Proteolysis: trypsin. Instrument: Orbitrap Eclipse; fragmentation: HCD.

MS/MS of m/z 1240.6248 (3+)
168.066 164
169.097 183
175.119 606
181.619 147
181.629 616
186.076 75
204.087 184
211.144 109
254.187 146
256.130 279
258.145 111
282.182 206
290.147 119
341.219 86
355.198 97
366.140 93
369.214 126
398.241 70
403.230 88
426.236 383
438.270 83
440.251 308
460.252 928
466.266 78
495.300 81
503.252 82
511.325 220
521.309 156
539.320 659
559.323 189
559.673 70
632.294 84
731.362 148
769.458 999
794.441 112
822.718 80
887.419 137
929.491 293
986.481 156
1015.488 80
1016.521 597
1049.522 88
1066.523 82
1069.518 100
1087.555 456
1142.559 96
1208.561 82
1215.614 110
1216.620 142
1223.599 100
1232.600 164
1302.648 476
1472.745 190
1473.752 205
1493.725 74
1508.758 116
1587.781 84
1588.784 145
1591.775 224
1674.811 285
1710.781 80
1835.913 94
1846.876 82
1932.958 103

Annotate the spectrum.
ion	m/z
internal PA	169.097
y1	175.119
internal IP	211.144
internal SPA	256.130
b3	258.145
internal PAI	282.182
y2	290.147
b4	355.198
internal SPAI	369.214
a5	398.241
y3	403.230
b5	426.236
y4	460.252
internal PAIPS	466.266
internal PLYE	503.252
a6	511.325
b6-H2O	521.309
b6	539.320
y5	559.323
internal PLYEE	632.294
internal PLYEEV	731.362
y7	769.458
b9	794.441
y8	929.491
y9	1016.521
y10	1087.555
y11	1215.614
y11 iso1	1216.620
y12	1302.648
y14	1472.745
y14 iso1	1473.752
y15	1587.781
y15 iso1	1588.784
y16	1674.811
b19	1932.958

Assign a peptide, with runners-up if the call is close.
1. AVSPAIPSAPLYEEVTYSGISDGLSQASC(cam)PLVGLDR: very strong, 99%

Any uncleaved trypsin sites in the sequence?
The peptide contains none.

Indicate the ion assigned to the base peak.
The signal at m/z 769.458 corresponds to y7, namely the last 7 residues (PLVGLDR), charge 1+.

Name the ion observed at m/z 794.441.
m/z 794.441, ion b9, the first 9 residues (AVSPAIPSA), charge 1+.

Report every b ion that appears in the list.
b3, b4, b5, b6, b9 and b19.